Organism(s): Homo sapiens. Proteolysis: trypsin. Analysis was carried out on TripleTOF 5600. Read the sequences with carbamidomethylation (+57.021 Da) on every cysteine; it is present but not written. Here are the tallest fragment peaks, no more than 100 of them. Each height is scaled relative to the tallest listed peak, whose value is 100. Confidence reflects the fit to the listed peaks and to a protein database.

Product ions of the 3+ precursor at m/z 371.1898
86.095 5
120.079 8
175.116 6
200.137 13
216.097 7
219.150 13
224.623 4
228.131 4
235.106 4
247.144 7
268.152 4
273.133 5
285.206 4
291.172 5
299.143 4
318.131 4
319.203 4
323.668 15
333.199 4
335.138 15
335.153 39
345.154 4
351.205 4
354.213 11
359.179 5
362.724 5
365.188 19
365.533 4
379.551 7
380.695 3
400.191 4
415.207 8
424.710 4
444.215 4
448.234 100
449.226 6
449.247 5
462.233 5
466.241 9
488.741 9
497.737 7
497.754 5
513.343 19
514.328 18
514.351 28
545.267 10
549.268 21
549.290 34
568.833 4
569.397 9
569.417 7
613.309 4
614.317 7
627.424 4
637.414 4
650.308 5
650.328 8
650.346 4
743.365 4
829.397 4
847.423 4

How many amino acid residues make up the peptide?
Residues: 9.

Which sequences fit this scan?
VFSQTTICR
Certainty: confident

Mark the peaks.
immonium L/I = 86.095, immonium F = 120.079, y(1) = 175.116, int(SQ) = 216.097, a(2) = 219.150, y(3)^2 = 224.623, int(FS) = 235.106, b(2) = 247.144, y(2) = 335.153, parent-H2O^3 = 365.188, y(6)-H2O^2 = 380.695, b(4)-H2O = 444.215, y(3) = 448.234, b(4) = 462.233, y(8)-H2O^2 = 497.737, b(5)-H2O = 545.267, y(4) = 549.290, y(5) = 650.328, y(7)-H2O = 847.423

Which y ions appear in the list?
y1, y2, y3, y4 and y5.

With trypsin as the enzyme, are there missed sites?
Zero missed sites.

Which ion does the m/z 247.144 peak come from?
The peak at m/z 247.144 is assigned to b(2), which represents the first 2 residues (VF), charge 1+.

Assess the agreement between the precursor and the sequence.
Theory gives m/z 371.1903; the error is then -1.4 ppm.